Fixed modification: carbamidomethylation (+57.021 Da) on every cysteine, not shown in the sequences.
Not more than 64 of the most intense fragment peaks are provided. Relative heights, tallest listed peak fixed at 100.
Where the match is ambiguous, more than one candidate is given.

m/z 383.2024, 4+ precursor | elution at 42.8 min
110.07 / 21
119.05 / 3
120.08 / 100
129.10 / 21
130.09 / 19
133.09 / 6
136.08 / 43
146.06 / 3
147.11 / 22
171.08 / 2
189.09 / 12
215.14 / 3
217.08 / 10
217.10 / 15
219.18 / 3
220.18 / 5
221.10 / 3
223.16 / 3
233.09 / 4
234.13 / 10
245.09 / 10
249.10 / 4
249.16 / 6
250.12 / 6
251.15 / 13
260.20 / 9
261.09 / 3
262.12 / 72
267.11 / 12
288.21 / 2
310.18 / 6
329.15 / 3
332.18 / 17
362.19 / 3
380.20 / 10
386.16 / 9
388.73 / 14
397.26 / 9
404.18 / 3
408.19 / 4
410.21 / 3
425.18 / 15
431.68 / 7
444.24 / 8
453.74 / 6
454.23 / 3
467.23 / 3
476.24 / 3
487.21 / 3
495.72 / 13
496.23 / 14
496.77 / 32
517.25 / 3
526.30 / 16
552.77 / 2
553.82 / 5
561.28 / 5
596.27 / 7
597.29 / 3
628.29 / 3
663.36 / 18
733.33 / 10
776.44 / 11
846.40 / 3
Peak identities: 147.11 is y1 +K; 260.20 is y2 +L; 397.26 is y3 +H; 526.30 is y4 +E; 663.36 is y5 +H; 332.18 is y5++; 776.44 is y6 +L; 388.73 is y6++; 496.77 is y8++ +SE; 262.12 is b2 +FN; 425.18 is b3 +Y; 129.10 is y1-H2O; 130.09 is y1-NH3; 444.24 is y7-H2O++; 245.09 is b2-NH3; 234.13 is a2; 223.16 is internal LH-CO; 249.10 is internal HE-H2O; 251.15 is internal LH; 267.11 is internal HE; 467.23 is internal SELH; 517.25 is internal LHEH; 110.07 is imm. H; 120.08 is imm. F; 136.08 is imm. Y
Peptide: FNYLSELHEHLK
How sure: firm, 99%
Other candidates: none close
Modifications: none
Monoisotopic mass: 1528.7674 Da
Error: +8.5 ppm
Explained intensity: 70%
Bond coverage: 9 of 11

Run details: The material is from Homo sapiens. The data were collected using HCD fragmentation.